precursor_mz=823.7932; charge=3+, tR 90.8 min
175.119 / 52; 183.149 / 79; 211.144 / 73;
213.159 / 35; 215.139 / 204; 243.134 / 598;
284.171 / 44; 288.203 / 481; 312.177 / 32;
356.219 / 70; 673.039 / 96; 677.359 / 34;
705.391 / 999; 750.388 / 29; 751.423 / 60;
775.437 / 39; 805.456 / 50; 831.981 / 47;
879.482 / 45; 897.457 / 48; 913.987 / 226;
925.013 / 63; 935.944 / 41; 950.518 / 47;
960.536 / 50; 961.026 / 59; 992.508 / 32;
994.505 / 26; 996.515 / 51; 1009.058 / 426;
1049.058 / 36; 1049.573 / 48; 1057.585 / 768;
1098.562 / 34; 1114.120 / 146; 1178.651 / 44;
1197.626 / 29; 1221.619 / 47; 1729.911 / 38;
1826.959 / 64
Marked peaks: 175.12 -> y1 +R | 288.20 -> y2 +I | 775.44 -> y14++ | 831.98 -> y15++ +L | 925.01 -> y17++ +GE | 960.54 -> y18++ +A | 1009.06 -> y19++ +P | 1057.59 -> y20++ +P | 1114.12 -> y21++ +L | 1178.65 -> y22++ +E | 243.13 -> b2 +IE | 356.22 -> b3 +L | 705.39 -> b14-NH3++ | 215.14 -> a2 | 183.15 -> int LP-CO | 211.14 -> int LP | 213.16 -> int VL
Rank 1: IELPPAGELGPRPVEAEVVLDIR
Confidence: probable, 90%
Close rivals: none found
Modified residues: none; Chemical formula: C111H185N29O34; Theoretical neutral mass: 2468.3639 Da; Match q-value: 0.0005; Taxon: Paracoccus denitrificans; Order not fixed by the main ion series: G7-E8, G10-D21

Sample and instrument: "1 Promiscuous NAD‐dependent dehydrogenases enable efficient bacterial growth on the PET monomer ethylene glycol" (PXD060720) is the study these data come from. Sample source (organism): Paracoccus denitrificans SD1. Recorded for this sample: material: cells. The proteins had been digested by trypsin. Spectra were recorded on Orbitrap Exploris 480 using HCD fragmentation.